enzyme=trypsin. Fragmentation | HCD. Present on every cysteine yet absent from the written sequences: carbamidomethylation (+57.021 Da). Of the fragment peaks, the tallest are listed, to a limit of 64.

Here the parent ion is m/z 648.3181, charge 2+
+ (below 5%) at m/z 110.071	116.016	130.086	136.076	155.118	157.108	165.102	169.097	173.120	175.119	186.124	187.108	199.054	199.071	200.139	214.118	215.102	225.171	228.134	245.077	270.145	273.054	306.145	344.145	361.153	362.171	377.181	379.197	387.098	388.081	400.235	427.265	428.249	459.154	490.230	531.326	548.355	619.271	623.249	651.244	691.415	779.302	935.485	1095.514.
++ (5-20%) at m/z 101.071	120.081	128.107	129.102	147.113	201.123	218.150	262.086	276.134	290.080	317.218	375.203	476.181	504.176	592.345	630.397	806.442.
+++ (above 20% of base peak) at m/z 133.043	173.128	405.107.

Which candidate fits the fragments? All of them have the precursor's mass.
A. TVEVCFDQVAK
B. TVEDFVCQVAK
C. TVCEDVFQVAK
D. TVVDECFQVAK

Choice C, TVCEDVFQVAK.

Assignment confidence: almost certain, 99%
Fragment assignments: 147.11 = y1, 218.15 = y2, 317.22 = y3, 592.35 = y5, 691.42 = y6, 806.44 = y7, 935.49 = y8, 1095.51 = y9, 201.12 = b2, 361.15 = b3, 129.10 = y1-H2O, 130.09 = y1-NH3, 200.14 = y2-H2O, 427.27 = y4-H2O, 428.25 = y4-NH3, 173.13 = a2, 187.11 = int. DV-CO, 215.10 = int. DV, 228.13 = int. QV, 245.08 = int. ED, 262.09 = int. CE-CO, 276.13 = int. FQ, 290.08 = int. CE, 344.15 = int. EDV, 362.17 = int. DVF, 375.20 = int. VFQ, 387.10 = int. CED-H2O, 405.11 = int. CED, 490.23 = int. DVFQ, 504.18 = int. VCED, 101.07 = Q immonium, 120.08 = F immonium, 133.04 = C(cam) immonium